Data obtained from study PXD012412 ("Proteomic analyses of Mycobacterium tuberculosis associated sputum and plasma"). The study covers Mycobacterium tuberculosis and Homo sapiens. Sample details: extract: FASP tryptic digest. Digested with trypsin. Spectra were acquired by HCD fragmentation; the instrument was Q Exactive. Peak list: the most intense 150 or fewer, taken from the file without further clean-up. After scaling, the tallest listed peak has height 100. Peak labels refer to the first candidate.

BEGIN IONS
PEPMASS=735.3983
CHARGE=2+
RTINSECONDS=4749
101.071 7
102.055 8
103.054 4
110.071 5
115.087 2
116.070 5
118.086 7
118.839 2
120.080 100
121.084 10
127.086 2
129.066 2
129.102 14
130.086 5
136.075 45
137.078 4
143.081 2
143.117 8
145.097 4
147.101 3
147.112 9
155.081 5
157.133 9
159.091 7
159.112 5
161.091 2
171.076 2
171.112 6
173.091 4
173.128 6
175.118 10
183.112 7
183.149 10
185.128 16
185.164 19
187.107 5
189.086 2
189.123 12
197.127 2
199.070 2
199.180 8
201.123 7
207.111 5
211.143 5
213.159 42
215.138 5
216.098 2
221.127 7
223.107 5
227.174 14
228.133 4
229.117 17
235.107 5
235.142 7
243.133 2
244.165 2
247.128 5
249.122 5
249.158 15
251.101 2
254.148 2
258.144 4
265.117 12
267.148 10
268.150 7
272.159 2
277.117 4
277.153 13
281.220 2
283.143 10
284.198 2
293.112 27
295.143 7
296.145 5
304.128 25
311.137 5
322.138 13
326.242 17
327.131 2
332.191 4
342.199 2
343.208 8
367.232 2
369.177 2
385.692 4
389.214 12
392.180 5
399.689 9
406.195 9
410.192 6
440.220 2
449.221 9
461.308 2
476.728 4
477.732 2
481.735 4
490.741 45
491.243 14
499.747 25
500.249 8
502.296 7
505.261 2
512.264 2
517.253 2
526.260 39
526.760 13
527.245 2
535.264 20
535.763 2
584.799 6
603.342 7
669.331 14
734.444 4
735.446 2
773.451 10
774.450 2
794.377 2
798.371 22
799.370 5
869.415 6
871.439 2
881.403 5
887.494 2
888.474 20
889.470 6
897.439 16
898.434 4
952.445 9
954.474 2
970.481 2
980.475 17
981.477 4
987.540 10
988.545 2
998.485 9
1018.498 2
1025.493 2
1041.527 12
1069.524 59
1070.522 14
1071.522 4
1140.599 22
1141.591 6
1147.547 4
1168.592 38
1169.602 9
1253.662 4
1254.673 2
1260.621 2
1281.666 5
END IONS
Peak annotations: y1 +V 118.086 | y2 +A 189.123 | b2 +SV 187.107 | b3 +R 343.208 | b6 +PND 669.331 | b7 +E 798.371 | b7++ 399.689 | b8 +V 897.439 | b8++ 449.221 | b9 +T 998.485 | b9++ 499.747 | b10 +A 1069.524 | b10++ 535.264 | b11 +V 1168.592 | b11++ 584.799 | b12 +L 1281.666 | y2-H2O 171.112 | y3-H2O 284.198 | b8-H2O++ 440.220 | b9-H2O 980.475 | b9-H2O++ 490.741 | b10-H2O++ 526.260 | a2 159.112 | a10 1041.527 | a11 1140.599 | internal-VTA-H2O 254.148 | internal-VTA 272.159 | internal-PND 327.131 | Imm-E 102.055 | b9-H2O++ isotope 491.243 | b9++ isotope 500.249 | b10-H2O++ isotope 526.760 | b10++ isotope 535.763 | b7 isotope 799.370 | b8 isotope 898.434 | b9-H2O isotope 981.477 | b10 isotope 1070.522 | b10 2nd isotope 1071.522 | b11 isotope 1169.602
Shortlist:
* SVRPNDEVTAVLAV, probability 99%
Modified residues: none; Elemental formula: C63H108N18O22; Theoretical neutral mass: 1468.7886 Da; Precursor mass error: -4.4 ppm; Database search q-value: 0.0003; Protein: Prolactin-inducible protein (PIP, P12273); Residues: 45-58; Neutral mass: 1468.782 Da; Cleavage: one end was not made by the enzyme; Residues the ladder does not order: S1-V2, P4-D6